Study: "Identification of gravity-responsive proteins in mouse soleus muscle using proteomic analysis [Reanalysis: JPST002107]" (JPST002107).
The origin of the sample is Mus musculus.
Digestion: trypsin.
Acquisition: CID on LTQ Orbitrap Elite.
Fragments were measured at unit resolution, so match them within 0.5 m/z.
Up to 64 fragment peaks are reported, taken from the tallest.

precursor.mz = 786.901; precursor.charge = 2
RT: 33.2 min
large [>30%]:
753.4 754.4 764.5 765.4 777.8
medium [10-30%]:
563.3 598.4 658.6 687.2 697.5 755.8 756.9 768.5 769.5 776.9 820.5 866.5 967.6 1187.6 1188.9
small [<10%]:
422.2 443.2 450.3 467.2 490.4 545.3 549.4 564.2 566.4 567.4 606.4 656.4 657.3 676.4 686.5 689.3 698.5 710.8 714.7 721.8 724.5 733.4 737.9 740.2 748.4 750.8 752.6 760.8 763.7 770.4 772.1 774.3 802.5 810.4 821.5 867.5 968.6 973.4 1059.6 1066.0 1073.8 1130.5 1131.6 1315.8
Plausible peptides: {"[+57.0215]-SIKGYTLPPHC[+57.0215]SR": "very likely"}
Modifications: carbamidomethylation on the N-terminus and carbamidomethylation on C11; Molecular formula: C68H109N21O20S; Monoisotopic mass: 1571.7878 Da; Matched intensity: 47%; Backbone bonds with an ion: 8 of 12; Protein match: Creatine kinase M-type (Ckm, P07310); Protein positions: 136-148; Protein's organism: Mus musculus; Measured neutral mass: 1571.787 Da; Residues whose order the peaks leave open: S1-I2, P9-H10, C11-R13
Assigned peaks: y3 = 422.2, y5 = 656.4, y6 = 753.4, y7 = 866.5, y8 = 967.6, y9 = 1130.5, y10 = 1187.6, y11 = 1315.8, y11++ = 658.6, b4 = 443.2, b5 = 606.4, b7 = 820.5, b7-H2O = 802.5, p-H2O++ = 777.8, y5 isotope = 657.3, y6 isotope = 754.4, b7 isotope = 821.5, y7 isotope = 867.5, y8 isotope = 968.6, y9 isotope = 1131.6